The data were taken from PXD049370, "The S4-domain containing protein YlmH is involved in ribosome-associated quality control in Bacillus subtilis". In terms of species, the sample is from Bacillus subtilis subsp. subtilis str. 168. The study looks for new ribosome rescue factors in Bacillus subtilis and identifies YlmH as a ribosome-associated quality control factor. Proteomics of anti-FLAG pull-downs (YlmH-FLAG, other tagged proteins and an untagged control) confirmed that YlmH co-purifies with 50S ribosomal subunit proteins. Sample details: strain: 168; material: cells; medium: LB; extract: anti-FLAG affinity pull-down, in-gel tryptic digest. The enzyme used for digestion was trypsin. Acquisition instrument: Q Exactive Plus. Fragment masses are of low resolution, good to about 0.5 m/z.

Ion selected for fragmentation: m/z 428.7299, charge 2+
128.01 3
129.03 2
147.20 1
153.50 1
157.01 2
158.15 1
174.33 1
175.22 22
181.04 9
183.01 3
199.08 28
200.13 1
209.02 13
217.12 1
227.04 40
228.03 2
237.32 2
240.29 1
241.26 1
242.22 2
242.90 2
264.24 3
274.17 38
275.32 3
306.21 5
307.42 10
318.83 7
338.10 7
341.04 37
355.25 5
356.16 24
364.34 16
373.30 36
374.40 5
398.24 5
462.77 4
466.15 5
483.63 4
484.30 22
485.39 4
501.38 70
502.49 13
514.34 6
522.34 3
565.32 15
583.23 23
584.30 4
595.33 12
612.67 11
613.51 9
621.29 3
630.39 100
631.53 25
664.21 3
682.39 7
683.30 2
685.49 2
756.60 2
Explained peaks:
ion	m/z
y5	630.39
y4	501.38
b2	227.04
y2	274.17
y3	373.30
a2	199.08
y5 iso1	631.53
b3	356.16
b5	583.23
y1	175.22
b4 or y4-NH3	484.30
b5-H2O	565.32
b2-H2O	209.02
y4 iso1	502.49
b3-H2O	338.10
b6	682.39
y3-H2O	355.25
y3 iso1	374.40
b4-H2O	466.15
b5 iso1	584.30
a1	128.01
b6 iso1	683.30
Ranked matches: {"[Delta:H(2)C(2)]-EAEQVVR": "85%"}
PTMs: an acetaldehyde adduct on the N-terminus; Calculated monoisotopic mass: 855.4450 Da; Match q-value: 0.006; Taxon: Bacillus subtilis; Order taken from the database: E1-A2